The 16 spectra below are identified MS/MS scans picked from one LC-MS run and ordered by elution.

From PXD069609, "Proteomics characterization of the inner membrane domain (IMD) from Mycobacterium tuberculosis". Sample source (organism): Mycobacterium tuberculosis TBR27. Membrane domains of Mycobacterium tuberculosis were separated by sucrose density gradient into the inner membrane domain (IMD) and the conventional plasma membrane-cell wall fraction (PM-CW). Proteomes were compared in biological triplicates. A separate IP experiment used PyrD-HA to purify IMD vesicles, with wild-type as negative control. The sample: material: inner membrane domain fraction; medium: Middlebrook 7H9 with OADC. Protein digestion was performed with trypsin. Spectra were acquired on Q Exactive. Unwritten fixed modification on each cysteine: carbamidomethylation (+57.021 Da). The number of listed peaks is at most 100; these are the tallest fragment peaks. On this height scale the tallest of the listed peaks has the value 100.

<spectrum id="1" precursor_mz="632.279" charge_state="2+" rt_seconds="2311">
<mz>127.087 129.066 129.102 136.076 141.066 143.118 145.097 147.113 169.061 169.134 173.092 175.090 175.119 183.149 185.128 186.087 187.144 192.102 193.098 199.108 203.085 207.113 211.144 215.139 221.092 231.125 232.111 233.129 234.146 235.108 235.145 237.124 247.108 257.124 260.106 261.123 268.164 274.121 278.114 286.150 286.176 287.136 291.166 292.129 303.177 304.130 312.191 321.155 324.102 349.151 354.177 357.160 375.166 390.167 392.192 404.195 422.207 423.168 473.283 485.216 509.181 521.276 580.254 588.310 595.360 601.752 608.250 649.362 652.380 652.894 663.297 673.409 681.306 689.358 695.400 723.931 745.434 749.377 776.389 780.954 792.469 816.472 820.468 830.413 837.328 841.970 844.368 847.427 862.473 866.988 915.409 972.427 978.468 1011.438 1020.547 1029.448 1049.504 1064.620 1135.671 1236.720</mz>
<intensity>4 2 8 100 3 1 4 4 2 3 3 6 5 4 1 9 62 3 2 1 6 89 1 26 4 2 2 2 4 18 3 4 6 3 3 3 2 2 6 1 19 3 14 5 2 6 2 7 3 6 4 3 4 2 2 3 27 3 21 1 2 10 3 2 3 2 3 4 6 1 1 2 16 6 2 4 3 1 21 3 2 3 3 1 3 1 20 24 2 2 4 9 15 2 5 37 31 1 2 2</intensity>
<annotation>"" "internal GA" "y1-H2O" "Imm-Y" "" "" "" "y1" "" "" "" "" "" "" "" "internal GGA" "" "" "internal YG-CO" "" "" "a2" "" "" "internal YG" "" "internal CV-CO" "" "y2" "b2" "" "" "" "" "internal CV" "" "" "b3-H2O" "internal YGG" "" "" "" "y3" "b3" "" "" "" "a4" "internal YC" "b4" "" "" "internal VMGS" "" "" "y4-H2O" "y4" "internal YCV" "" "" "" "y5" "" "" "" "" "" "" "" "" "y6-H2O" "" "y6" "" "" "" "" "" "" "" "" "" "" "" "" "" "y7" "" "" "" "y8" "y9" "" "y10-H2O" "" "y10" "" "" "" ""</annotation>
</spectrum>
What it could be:
1. AYGGAYCVMGSK, probability 0.99

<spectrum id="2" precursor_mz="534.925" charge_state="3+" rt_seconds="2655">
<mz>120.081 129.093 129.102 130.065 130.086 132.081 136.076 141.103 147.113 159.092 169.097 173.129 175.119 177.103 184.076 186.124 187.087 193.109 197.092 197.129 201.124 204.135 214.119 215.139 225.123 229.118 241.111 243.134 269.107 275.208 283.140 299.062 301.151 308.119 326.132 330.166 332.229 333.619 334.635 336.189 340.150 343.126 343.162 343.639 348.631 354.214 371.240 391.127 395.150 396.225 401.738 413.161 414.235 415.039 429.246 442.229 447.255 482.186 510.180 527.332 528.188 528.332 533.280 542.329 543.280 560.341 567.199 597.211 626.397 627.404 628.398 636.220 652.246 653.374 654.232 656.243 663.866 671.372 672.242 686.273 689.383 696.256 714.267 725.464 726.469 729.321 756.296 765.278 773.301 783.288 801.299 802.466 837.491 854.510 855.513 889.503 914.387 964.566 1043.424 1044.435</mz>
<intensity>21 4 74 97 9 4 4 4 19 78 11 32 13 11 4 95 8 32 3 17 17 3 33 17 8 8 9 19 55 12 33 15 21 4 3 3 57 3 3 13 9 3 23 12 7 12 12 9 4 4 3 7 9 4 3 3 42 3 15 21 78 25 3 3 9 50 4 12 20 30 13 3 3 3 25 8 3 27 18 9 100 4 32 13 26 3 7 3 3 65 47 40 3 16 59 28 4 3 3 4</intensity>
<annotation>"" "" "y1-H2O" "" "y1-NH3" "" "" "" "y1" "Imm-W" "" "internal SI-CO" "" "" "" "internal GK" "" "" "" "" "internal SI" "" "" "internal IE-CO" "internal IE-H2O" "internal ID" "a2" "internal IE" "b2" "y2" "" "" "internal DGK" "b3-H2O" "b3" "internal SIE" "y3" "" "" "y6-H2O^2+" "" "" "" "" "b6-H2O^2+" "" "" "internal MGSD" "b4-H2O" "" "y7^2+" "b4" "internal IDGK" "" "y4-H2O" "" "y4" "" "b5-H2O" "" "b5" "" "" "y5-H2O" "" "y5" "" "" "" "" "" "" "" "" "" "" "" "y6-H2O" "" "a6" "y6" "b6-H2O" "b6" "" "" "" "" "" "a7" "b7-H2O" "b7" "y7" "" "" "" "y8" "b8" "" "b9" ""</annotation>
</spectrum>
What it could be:
1. HMGSDWSIEIDGKK, probability 0.99

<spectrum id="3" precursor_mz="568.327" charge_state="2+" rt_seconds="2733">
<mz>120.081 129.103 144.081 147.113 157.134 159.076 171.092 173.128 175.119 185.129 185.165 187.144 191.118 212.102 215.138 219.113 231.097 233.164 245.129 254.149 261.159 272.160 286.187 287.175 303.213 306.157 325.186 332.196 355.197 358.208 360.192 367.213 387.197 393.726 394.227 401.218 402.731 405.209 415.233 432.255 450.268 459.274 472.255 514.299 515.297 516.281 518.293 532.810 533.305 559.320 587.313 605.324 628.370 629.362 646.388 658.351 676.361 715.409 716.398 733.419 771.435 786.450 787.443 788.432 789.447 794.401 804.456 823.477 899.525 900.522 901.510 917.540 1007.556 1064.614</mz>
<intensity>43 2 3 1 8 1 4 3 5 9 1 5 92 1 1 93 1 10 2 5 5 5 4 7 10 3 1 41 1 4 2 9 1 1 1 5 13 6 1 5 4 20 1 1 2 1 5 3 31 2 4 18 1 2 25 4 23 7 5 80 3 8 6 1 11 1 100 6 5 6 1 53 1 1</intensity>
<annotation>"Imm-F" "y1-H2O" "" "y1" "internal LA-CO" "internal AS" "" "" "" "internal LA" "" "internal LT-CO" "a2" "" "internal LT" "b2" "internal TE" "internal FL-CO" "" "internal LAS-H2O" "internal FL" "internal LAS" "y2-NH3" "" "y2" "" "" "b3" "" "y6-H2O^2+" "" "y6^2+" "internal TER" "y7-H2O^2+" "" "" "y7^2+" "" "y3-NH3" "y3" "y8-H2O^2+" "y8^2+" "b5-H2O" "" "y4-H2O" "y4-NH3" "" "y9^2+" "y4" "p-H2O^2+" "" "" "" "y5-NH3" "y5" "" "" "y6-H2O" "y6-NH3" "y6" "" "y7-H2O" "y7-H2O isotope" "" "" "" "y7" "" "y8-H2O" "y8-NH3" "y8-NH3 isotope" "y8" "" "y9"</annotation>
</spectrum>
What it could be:
1. AFLASLTERK, probability 0.99

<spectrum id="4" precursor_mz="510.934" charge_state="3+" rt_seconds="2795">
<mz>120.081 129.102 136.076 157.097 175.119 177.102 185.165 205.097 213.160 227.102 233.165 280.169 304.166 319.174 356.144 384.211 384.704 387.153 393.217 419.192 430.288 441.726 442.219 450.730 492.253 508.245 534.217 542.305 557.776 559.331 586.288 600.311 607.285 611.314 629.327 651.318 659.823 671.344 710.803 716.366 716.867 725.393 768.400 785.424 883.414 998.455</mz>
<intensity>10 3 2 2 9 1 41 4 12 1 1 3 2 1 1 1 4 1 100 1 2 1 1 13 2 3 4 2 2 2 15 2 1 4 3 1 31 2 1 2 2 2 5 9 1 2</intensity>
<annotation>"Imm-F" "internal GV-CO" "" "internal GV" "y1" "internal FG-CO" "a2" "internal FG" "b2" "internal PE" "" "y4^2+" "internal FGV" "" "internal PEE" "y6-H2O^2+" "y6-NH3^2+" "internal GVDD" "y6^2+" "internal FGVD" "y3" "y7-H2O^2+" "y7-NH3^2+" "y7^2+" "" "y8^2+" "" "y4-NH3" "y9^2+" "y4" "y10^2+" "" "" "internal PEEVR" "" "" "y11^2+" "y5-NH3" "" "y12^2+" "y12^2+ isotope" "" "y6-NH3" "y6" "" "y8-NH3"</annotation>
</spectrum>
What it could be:
1. VIFGVDDPEEVRR, probability 0.99

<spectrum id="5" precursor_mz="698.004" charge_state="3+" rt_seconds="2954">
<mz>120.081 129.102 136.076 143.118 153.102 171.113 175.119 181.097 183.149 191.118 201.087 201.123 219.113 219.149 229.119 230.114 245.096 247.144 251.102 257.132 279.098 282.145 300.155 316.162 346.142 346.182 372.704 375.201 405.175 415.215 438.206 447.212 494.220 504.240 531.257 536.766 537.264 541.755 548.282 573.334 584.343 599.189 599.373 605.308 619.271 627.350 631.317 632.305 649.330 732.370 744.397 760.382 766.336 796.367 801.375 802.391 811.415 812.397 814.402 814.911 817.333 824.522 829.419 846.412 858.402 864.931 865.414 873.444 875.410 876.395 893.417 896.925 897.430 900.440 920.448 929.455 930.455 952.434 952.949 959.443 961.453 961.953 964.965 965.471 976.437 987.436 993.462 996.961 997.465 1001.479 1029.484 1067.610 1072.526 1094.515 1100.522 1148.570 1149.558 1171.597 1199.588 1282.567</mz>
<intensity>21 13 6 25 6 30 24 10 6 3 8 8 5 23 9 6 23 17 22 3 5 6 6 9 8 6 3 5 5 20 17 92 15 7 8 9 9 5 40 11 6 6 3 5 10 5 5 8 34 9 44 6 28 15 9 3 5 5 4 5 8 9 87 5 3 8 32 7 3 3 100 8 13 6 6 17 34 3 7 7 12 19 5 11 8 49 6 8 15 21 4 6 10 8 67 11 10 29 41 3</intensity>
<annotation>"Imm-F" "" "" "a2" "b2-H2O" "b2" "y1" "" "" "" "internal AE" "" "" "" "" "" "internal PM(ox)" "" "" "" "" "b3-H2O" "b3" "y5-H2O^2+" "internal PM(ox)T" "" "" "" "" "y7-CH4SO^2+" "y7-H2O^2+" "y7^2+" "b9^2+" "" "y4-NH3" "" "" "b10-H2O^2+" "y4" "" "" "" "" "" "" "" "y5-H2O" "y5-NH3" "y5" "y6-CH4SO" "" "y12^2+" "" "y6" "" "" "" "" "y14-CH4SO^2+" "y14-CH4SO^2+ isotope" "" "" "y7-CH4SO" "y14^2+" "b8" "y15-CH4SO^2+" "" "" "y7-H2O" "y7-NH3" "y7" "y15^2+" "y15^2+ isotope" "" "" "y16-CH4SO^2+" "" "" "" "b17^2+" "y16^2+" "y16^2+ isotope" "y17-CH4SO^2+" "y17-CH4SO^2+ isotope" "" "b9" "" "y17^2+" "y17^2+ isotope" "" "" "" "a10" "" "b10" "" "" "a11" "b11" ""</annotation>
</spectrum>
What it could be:
1. VAETGDREELVPM(ox)TPFER, probability 0.99

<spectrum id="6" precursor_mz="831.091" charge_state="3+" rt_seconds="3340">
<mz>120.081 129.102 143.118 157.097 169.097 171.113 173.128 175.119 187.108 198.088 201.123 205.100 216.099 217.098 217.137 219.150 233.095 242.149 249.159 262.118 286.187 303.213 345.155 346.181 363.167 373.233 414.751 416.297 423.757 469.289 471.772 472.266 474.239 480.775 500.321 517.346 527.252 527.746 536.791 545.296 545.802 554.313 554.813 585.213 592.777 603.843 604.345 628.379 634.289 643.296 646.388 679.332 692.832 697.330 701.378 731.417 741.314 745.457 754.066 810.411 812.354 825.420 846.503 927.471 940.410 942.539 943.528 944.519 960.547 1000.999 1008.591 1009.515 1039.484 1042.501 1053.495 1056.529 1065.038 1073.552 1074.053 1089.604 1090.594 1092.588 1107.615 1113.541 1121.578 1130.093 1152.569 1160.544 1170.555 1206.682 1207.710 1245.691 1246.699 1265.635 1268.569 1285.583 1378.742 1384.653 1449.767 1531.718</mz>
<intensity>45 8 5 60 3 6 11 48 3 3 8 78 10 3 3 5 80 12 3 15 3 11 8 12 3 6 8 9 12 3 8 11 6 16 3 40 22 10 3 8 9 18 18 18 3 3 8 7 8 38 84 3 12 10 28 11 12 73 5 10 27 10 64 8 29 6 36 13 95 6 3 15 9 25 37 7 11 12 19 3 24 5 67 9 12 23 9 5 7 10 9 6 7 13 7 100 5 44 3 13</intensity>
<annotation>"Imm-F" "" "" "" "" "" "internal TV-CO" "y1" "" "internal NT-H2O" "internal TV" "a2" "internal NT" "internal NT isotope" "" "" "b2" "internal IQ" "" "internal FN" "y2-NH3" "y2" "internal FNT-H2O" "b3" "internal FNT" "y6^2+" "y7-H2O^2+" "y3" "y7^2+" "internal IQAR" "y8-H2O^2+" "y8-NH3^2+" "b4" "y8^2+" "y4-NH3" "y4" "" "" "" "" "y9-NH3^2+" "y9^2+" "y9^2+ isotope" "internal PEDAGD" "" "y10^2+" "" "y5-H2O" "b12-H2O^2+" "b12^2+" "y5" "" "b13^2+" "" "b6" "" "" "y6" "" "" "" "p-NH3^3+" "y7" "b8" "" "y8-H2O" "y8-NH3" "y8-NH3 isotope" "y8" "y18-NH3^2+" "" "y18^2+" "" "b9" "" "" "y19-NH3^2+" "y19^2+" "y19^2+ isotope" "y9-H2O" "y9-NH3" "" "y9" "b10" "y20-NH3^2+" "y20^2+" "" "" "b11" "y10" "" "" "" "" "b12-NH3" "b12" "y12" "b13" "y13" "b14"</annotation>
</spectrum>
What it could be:
1. TMIQARPEDAGDVFNTVETIKR, probability 0.99

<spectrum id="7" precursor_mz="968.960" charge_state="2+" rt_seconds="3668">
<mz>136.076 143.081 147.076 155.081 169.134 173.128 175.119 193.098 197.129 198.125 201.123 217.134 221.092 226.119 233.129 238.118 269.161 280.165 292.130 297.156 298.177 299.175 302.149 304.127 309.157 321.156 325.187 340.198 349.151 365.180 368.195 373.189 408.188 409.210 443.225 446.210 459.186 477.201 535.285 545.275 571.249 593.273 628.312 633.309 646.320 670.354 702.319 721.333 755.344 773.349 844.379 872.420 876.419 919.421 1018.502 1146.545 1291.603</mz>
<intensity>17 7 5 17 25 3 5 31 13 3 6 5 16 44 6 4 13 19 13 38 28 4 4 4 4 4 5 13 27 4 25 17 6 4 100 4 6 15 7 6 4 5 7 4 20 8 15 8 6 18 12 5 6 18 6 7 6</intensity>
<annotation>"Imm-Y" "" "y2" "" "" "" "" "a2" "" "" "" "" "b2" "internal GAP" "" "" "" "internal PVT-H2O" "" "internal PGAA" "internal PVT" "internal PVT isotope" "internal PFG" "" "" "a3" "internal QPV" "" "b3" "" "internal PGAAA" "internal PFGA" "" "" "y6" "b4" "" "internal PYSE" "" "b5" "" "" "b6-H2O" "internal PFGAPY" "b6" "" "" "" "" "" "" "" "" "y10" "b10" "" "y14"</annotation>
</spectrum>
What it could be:
1. GYQPVTPFGAPYSEPGAAAG, probability 0.90

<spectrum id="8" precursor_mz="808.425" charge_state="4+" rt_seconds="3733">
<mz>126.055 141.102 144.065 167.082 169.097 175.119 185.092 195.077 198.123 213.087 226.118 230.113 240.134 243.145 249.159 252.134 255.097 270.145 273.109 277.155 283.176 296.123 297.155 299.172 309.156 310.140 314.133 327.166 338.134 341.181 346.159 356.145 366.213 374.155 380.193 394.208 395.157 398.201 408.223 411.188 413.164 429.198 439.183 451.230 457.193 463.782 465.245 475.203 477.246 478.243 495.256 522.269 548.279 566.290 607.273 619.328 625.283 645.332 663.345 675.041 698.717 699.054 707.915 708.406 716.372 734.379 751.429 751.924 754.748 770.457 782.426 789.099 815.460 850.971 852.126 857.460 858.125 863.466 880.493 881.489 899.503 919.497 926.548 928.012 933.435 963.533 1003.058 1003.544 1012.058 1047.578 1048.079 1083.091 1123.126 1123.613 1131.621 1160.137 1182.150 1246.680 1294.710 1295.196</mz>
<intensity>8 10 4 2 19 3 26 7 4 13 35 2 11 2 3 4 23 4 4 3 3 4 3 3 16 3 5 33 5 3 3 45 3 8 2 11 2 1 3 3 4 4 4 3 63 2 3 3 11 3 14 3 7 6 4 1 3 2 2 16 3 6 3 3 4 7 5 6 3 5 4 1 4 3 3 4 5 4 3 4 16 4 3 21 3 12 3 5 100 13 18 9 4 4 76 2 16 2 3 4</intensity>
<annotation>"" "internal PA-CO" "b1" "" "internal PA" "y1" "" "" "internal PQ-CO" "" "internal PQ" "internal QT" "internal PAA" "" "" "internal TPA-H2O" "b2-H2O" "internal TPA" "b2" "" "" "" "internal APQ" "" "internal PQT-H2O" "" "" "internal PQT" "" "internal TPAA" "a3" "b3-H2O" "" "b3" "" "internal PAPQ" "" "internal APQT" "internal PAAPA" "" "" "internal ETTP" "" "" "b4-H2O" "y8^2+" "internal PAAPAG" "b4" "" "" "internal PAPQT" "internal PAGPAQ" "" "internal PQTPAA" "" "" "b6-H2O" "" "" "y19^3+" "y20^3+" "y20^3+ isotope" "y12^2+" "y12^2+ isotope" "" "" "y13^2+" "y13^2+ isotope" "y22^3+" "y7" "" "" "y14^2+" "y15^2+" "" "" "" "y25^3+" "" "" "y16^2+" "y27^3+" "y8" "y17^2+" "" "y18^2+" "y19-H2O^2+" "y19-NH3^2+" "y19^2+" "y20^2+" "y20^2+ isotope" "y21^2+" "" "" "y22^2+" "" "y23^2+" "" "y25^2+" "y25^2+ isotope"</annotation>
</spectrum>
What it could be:
1. (ac)-TETTPAPQTPAAPAGPAQSFVLERPIQTVGR, probability 0.99

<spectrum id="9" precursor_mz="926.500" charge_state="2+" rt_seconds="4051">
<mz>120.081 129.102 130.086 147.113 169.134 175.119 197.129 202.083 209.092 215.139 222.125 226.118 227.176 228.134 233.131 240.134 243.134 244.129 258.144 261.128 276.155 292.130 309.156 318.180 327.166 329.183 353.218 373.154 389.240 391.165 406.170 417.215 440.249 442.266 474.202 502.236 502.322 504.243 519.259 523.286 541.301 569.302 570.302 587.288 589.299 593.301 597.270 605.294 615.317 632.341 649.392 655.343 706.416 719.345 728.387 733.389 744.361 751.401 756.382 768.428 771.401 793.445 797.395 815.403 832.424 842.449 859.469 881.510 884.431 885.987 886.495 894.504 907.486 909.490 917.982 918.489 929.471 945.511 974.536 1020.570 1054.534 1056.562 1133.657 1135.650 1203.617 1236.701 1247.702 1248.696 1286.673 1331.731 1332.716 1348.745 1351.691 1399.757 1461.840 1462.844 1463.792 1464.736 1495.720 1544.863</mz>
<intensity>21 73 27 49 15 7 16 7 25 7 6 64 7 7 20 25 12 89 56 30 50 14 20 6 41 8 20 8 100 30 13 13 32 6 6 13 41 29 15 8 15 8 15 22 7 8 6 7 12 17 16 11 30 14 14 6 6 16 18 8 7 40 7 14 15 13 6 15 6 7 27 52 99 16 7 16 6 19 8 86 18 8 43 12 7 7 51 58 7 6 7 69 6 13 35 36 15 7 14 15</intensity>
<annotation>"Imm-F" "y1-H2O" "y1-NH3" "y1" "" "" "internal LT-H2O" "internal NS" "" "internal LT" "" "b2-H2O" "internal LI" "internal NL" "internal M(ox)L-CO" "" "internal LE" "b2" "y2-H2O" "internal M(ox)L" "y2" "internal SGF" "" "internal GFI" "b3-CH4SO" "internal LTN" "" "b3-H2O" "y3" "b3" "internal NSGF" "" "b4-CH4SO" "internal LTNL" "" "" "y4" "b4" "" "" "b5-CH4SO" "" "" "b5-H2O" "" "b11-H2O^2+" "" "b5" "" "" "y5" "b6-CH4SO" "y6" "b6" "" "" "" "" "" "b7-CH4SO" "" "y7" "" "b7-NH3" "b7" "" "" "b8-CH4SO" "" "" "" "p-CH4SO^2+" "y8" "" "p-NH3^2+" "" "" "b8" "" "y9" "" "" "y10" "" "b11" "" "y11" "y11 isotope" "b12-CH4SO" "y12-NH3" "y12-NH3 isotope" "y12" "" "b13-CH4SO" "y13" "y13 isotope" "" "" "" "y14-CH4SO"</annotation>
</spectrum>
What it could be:
1. DKM(ox)LTNLINSGFILEK, probability 0.99

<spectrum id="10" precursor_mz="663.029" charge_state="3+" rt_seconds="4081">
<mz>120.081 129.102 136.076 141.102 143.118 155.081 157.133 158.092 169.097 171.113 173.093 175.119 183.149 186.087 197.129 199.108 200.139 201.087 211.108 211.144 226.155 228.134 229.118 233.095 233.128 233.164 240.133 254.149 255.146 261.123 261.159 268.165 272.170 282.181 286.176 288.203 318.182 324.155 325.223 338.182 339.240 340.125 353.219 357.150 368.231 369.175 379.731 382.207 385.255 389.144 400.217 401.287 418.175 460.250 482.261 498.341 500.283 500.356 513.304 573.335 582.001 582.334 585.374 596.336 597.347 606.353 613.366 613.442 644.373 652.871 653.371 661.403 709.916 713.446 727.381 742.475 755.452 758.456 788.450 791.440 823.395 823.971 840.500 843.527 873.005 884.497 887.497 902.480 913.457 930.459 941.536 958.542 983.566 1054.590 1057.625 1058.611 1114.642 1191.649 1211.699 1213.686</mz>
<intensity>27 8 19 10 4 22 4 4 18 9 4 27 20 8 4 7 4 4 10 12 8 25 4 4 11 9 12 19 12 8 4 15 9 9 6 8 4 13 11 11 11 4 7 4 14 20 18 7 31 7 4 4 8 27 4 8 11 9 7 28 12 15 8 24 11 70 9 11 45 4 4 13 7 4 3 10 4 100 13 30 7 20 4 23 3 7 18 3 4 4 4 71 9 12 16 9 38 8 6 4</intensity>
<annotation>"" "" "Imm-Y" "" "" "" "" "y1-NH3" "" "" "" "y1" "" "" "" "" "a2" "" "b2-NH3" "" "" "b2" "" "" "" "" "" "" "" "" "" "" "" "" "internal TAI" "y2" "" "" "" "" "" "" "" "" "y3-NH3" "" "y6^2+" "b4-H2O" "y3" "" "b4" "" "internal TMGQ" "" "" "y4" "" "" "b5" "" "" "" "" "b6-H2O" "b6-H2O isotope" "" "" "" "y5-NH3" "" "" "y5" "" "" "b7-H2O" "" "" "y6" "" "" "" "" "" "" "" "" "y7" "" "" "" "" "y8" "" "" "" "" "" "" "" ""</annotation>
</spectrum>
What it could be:
1. VQTAITMGQVAEPYLPLR, probability 0.99
Likely interfering peptide: LPGVDTELVILR/2 at m/z 662.90, with b2 211.144, b3 268.165, y3 401.287, b5 482.261, y4 500.356, y5 613.442, y6 742.475, y7 843.527, y9 1057.625, y10 1114.642, y11 1211.699

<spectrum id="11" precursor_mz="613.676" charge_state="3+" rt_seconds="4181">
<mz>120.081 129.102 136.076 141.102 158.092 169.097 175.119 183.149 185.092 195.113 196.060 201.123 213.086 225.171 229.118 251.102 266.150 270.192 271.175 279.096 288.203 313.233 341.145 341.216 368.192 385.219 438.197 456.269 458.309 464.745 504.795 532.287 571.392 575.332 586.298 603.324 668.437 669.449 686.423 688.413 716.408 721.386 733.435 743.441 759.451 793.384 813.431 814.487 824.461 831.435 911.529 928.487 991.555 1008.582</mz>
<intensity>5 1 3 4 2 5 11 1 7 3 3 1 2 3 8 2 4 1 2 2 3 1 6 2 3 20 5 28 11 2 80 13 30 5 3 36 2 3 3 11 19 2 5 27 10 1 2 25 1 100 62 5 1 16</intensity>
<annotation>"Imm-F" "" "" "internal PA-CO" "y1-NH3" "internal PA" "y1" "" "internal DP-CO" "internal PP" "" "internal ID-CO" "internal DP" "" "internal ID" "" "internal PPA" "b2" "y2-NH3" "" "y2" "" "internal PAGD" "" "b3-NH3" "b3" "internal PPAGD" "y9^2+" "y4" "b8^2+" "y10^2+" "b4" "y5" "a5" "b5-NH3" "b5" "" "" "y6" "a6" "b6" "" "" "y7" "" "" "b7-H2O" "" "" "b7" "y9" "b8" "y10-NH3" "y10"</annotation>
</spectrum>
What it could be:
1. RIDFALDPPAGDIGLLR, probability 0.99

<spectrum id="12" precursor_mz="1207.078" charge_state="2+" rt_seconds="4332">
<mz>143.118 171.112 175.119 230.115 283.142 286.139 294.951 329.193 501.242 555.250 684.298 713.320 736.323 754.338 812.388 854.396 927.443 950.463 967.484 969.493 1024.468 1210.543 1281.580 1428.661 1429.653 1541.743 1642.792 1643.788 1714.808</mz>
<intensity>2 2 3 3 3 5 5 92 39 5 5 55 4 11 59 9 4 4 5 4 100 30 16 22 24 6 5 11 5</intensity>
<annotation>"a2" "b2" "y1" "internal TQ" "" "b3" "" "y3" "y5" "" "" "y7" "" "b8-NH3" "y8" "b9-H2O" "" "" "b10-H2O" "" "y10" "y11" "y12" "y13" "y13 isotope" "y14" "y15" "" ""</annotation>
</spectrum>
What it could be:
1. GLDANTQATIFAWPDVPDGDGPR, probability 0.99

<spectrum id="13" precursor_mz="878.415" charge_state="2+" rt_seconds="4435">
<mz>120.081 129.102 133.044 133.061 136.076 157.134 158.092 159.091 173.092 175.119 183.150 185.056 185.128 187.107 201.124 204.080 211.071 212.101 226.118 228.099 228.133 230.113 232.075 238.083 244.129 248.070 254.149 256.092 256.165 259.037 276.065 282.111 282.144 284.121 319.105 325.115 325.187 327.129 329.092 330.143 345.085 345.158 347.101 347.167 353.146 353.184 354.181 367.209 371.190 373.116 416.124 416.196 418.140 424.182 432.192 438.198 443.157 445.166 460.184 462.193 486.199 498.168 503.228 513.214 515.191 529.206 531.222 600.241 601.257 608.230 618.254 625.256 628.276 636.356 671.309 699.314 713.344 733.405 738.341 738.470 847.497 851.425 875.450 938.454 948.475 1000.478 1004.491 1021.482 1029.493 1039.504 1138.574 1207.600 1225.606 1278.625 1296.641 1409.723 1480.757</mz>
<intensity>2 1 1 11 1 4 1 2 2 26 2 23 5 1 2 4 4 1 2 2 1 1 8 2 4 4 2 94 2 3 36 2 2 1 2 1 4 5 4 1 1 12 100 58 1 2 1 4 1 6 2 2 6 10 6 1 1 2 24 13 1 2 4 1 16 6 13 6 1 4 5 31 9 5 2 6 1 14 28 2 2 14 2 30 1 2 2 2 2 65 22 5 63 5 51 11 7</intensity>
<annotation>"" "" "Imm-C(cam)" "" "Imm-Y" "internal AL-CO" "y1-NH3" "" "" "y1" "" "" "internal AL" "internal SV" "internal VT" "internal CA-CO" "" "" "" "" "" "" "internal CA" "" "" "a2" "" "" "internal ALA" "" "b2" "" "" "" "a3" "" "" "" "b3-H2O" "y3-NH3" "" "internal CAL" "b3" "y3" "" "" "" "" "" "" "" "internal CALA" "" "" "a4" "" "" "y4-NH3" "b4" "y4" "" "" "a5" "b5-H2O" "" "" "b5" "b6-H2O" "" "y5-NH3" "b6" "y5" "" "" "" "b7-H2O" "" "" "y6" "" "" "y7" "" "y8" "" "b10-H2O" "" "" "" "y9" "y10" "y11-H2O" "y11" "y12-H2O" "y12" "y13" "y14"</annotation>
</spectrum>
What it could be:
1. DCALASVTSLIYDGDR, probability 0.99

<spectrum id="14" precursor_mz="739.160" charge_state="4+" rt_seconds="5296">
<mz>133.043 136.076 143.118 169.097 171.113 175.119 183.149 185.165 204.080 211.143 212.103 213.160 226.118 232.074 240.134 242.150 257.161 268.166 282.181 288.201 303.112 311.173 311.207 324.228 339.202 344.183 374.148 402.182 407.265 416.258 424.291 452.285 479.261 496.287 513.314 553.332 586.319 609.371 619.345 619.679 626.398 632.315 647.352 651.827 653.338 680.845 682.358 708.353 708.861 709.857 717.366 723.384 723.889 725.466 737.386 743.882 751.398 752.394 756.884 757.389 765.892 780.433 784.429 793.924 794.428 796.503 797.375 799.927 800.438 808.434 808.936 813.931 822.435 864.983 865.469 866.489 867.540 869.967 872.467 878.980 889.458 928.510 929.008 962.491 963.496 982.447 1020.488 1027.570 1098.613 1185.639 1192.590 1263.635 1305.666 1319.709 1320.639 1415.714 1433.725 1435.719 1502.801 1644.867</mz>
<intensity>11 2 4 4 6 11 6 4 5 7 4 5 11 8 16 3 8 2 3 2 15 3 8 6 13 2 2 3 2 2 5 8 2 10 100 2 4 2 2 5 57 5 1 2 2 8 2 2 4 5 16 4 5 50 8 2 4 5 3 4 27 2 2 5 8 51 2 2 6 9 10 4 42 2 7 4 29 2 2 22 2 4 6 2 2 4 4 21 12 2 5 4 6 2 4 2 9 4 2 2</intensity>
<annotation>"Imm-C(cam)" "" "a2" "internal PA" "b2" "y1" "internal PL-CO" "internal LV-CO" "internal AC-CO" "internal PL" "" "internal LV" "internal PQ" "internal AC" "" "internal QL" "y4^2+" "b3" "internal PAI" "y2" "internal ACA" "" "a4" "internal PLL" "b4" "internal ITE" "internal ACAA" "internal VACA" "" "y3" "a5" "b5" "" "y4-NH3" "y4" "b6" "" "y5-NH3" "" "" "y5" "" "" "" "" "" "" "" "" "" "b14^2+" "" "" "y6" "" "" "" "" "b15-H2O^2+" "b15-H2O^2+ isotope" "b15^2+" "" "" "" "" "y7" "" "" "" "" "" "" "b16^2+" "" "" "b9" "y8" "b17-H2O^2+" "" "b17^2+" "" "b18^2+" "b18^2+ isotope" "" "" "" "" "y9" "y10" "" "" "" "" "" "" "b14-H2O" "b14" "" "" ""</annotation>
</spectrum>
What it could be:
1. LGPAITELATHVDDPLLVACAAVLPQLR, probability 0.99

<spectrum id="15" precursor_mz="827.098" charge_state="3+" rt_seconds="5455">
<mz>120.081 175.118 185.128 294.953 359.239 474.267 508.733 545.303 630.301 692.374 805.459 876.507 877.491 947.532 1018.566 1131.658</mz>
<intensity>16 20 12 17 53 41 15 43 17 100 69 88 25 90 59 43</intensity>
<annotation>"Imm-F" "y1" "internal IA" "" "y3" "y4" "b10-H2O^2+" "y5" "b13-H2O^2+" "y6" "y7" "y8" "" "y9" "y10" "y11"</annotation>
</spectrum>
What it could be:
1. GSRPM(ox)M(ox)IAGTVGSALAAALFADIAR, probability 0.90

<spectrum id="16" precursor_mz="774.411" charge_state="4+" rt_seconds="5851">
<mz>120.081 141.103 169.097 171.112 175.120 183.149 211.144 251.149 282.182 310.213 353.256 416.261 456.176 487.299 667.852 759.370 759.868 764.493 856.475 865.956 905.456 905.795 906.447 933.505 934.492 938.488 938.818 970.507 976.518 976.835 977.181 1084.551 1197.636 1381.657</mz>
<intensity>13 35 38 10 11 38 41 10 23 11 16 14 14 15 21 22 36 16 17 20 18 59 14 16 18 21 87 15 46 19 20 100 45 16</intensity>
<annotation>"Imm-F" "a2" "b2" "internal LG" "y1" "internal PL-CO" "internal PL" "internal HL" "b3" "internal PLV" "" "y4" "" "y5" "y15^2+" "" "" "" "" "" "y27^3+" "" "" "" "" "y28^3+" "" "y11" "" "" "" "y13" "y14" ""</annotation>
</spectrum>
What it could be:
1. APLVTVDRVESFDIFAHLGGGGPSGQAGALR, probability 0.90